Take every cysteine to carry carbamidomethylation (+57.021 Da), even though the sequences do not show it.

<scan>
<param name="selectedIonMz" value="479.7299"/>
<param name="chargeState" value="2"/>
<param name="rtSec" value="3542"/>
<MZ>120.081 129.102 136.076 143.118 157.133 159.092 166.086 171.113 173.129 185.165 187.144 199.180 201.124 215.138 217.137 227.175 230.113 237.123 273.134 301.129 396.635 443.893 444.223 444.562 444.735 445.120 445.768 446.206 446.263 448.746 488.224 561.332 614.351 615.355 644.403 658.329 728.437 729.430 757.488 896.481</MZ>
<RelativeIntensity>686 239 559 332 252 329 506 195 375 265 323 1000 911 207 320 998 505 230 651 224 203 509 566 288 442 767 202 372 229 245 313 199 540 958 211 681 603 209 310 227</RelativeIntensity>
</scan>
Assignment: NWGLGGHAF - 75%; else other - 25%
Fragment assignments:
F immonium	120.08
W immonium	159.09
y_1	166.09
y_2	237.12
a_2	273.13
b_2	301.13
y_5	488.22
y_7	658.33

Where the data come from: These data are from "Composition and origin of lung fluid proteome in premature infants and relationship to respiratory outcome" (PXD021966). This one is from Homo sapiens. Global proteomics of tracheal aspirate and plasma from intubated extremely premature infants with lung injury, to find the composition and origin of lung fluid proteins and candidate biomarkers of later respiratory outcome. This deposit contains tracheal aspirate and plasma runs from different infants. The sample: material: tracheal aspirate; clinical group: intubated premature infant with lung injury. Enzyme: trypsin. Acquired on Q Exactive with HCD.